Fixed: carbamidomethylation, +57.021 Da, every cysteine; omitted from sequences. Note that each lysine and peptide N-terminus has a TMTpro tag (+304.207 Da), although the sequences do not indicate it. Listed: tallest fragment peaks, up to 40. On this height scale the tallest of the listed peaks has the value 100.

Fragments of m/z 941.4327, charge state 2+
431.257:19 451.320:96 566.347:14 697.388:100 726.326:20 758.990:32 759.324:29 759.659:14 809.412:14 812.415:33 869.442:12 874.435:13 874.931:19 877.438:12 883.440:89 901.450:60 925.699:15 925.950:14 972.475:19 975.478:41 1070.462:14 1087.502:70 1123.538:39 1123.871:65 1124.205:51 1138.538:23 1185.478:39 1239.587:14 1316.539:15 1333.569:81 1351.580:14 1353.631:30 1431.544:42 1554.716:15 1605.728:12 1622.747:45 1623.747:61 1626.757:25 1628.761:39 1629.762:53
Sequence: GS[+79.9663]NTYYDMDK
Est. probability: 99%
PTMs: phosphorylation on S2
Elemental formula: C66[13C]14H123N14[15N]4O29PS
Error: -0.2 ppm
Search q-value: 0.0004
Species: Plasmodium falciparum
Neutral mass: 1880.851 Da
Peak annotations: 431.257 = b2-H3PO4, 451.320 = y1, 566.347 = y2, 697.388 = y3, 809.412 = b5-H3PO4, 812.415 = y4, 972.475 = b6-H3PO4, 975.478 = y5, 1087.502 = b7-H3PO4, 1138.538 = y6, 1185.478 = b7, 1239.587 = y7, 1333.569 = b9-H3PO4, 1353.631 = y8, 1431.544 = b9

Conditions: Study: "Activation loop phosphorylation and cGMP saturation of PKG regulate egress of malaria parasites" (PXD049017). Species: Plasmodium falciparum 3D7. Experimental condition: strain: 3D7; material: schizonts; treatment: compound 2 for 2 h then washout for 15 min; extract: phosphopeptides (SMOAC TiO2 and Fe-NTA), high pH reversed-phase fraction; tmt mix: PKG-GFP control, pkg T695A and pkg T695E lines (rapamycin treated), 3 biological x 2 technical replicates; fraction: 4. Cleaved with trypsin. The spectra come from Orbitrap Eclipse, and fragmentation was by CID.